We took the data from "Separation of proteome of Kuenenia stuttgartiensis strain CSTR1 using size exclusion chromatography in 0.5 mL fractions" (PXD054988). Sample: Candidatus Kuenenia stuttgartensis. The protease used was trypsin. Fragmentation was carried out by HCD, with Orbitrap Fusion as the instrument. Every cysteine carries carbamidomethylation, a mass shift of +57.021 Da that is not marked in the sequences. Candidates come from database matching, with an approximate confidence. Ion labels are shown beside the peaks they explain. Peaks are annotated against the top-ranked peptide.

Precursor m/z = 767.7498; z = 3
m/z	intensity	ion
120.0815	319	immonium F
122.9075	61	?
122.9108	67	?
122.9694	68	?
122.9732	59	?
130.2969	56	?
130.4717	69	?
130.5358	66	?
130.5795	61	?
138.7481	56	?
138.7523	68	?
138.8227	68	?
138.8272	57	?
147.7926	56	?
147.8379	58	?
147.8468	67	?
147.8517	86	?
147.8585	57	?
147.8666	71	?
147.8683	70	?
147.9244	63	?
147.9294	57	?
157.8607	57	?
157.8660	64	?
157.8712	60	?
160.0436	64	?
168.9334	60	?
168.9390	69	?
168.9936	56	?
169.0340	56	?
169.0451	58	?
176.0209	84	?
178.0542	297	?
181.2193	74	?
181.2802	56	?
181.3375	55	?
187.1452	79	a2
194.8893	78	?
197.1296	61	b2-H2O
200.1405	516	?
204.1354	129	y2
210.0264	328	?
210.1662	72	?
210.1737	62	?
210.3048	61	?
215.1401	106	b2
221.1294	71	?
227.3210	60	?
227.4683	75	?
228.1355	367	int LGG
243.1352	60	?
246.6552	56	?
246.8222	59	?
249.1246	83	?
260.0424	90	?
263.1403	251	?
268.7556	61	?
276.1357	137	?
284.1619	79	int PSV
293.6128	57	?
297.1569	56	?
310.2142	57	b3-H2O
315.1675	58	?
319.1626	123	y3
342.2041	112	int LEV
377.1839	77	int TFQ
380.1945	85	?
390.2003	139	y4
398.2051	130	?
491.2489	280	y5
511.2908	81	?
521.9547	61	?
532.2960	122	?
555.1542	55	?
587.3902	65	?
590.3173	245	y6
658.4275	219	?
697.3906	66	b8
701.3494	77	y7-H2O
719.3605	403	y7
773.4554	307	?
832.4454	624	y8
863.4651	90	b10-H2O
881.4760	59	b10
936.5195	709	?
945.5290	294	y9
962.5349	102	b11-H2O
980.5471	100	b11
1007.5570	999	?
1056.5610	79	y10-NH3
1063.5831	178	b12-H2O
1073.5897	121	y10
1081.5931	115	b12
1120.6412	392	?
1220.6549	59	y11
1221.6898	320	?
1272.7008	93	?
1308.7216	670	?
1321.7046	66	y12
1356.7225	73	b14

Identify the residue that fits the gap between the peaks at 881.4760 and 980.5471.
With a residue mass of 99.0684, valine (V) matches the gap of 99.0711.

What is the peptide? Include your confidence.
ITLGGPTGPSVTFQILEVTADGK - high, 99%